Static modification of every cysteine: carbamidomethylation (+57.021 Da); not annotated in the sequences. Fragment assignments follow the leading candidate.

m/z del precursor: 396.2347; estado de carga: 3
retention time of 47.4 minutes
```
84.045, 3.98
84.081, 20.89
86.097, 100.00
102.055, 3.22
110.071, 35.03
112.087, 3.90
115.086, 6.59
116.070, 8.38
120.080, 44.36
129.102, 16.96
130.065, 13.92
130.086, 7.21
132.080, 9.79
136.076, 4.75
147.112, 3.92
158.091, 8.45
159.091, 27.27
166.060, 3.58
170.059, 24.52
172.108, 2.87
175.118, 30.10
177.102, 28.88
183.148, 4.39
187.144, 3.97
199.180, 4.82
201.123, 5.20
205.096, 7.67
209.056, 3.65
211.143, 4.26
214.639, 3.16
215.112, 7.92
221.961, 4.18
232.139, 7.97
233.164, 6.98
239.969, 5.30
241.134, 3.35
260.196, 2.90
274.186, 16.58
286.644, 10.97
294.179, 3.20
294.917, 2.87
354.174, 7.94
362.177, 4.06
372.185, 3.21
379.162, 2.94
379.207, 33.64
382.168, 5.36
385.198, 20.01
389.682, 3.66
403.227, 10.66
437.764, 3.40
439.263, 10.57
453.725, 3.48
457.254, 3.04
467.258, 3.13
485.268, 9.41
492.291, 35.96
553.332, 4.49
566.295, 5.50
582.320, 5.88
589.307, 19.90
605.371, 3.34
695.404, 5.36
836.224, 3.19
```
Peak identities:
175.118: y1 +R
232.139: y2 +G
379.207: y3 +F
492.291: y4 +I
605.371: y5 +L
485.268: b5
582.320: b6 +P
695.404: b7 +L
158.091: y1-NH3
215.112: y2-NH3
362.177: y3-NH3
467.258: b5-H2O
177.102: FG-CO internal
183.148: PL-CO internal
205.096: FG internal
211.143: PL internal
372.185: KAGD internal
84.081: K-NH3 immonium
86.097: L/I immonium
112.087: R-NH3 immonium
120.080: F immonium
Best candidate: LKAGDPLIFGR, probability 0.99
Modifications: none
Chemical formula: C55H91N15O14
Theoretical neutral mass: 1185.6870 Da
Precursor error: -4.0 ppm
Matched intensity: 51%
Cleavages seen: 6 of 10
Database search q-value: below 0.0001
From protein: uroporphyrinogen-III C-methyltransferase (cobA, A0A0K2GAM7)
Residues: 92-102
Taxon: Nitrospira moscoviensis
Observed mass: 1185.682 Da

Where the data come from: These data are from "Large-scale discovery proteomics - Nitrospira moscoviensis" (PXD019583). Source organism: Nitrospira moscoviensis. Sample conditions: run type: fraction series; strain: M-1; genome: NZ_CP011801.1; material: cells; medium: NOB mineral salts medium with nitrite; setting: membrane bioreactor, steady state; extract: soluble protein fraction, high pH reversed-phase fractionated; fraction: high pH fraction 6. Protease for the digest: trypsin. Data acquired on Q Exactive.